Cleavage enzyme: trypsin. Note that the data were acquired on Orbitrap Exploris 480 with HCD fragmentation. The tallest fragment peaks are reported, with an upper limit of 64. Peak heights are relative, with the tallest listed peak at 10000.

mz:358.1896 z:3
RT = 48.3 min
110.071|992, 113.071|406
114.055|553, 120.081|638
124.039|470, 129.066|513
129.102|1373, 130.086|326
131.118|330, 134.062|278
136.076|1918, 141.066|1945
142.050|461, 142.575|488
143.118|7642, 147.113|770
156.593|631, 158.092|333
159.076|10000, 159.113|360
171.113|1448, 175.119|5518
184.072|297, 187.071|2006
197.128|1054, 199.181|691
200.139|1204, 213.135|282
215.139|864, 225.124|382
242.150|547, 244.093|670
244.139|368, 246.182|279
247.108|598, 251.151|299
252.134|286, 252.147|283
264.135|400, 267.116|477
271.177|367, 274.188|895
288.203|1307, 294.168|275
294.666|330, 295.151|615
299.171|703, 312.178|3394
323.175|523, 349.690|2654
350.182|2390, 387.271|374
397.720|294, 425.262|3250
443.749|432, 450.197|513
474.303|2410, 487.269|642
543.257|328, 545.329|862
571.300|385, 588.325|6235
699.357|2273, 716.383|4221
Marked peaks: 175.119 = y1 | 312.178 = y2 | 156.593 = y2^2 | 425.262 = y3 | 213.135 = y3^2 | 588.325 = y4 | 294.666 = y4^2 | 716.383 = y5 | 443.749 = y7^2 | 187.071 = b2 | 244.093 = b3 | 158.092 = y1-NH3 | 294.168 = y2-H2O | 295.151 = y2-NH3 | 571.300 = y4-NH3 | 699.357 = y5-NH3 | 350.182 = y5-NH3^2 | 159.076 = a2 | 129.066 = internal AG | 143.118 = internal GL-CO | 171.113 = internal GL | 242.150 = internal LQ | 251.151 = internal LH | 299.171 = internal GLQ | 110.071 = H immonium | 136.076 = Y immonium
Ranked matches:
- DAGLQYLHR - 99%
Modifications: none; Elemental formula: C47H73N15O14; Precursor mass error: +0.8 ppm; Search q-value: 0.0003; Precursor neutral mass: 1071.547 Da; Order not fixed by the main ion series: D1-A2